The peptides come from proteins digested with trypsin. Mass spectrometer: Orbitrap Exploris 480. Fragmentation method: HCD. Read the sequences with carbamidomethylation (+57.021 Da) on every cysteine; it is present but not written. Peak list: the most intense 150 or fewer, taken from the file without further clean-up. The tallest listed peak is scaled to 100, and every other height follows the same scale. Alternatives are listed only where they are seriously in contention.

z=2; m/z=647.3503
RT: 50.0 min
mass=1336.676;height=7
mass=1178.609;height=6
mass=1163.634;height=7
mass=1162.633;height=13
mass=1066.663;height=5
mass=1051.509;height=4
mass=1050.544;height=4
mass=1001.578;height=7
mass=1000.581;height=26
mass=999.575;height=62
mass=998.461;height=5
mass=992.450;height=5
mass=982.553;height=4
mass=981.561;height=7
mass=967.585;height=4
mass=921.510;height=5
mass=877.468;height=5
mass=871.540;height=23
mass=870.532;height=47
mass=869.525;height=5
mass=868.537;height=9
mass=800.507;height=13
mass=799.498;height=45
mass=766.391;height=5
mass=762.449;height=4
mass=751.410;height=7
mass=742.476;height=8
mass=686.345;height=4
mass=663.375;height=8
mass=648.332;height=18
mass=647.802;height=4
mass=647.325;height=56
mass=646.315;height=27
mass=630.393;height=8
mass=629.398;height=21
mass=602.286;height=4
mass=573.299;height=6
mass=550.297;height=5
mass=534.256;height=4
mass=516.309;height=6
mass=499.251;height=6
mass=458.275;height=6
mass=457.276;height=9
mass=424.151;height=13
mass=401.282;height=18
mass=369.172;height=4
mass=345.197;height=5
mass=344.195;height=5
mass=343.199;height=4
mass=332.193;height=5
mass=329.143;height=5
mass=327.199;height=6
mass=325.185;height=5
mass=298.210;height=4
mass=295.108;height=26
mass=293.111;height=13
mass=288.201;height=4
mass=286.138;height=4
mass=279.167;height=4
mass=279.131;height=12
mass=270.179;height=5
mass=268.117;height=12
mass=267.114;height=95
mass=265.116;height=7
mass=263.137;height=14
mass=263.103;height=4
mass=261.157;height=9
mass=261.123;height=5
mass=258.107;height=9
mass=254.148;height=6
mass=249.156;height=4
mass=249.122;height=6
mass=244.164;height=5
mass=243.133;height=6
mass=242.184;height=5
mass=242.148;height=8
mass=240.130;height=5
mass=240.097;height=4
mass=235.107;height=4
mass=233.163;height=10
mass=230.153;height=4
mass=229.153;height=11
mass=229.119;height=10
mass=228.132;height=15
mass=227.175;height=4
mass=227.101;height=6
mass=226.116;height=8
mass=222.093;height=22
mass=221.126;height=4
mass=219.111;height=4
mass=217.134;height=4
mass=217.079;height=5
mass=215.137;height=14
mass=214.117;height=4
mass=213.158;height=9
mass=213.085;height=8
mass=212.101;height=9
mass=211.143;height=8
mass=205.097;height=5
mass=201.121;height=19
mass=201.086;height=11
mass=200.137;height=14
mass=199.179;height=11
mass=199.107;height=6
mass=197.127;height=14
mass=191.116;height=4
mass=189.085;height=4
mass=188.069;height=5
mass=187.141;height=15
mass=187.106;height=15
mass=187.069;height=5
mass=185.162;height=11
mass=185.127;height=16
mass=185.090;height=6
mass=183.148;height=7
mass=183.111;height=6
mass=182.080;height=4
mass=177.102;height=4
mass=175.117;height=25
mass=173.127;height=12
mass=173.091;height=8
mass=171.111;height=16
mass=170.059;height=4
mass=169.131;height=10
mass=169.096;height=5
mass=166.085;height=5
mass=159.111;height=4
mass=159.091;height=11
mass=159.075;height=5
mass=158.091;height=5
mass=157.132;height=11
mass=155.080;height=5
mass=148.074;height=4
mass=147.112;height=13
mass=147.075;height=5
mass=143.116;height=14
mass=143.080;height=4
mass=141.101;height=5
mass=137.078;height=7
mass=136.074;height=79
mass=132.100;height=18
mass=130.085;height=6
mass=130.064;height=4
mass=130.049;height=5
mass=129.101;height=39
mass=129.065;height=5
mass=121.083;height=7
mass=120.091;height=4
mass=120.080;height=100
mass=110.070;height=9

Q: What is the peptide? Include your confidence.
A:
1. MYEAGIIDLIR: confident

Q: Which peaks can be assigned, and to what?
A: 175.117 (y1) | 288.201 (y2) | 401.282 (y3) | 516.309 (y4) | 629.398 (y5) | 742.476 (y6) | 799.498 (y7) | 870.532 (y8) | 999.575 (y9) | 1162.633 (y10) | 295.108 (b2) | 424.151 (b3) | 158.091 (y1-NH3) | 981.561 (y9-H2O) | 267.114 (a2) | 240.097 (internal-EAG-H2O) | 242.148 (internal-AGI) | 258.107 (internal-EAG) | 136.074 (Imm-Y) | 137.078 (Imm-Y 13C) | 268.117 (a2 13C) | 800.507 (y7 13C) | 871.540 (y8 13C) | 1000.581 (y9 13C) | 1001.578 (y9 13C2) | 1163.634 (y10 13C)
Likely co-fragmented peptide: M[Oxidation]ETTKPSFQDVLEFVR (3+), giving 550.297 (y4) | 663.375 (y5) | 762.449 (y6) | 877.468 (y7) | 1336.676 (y11)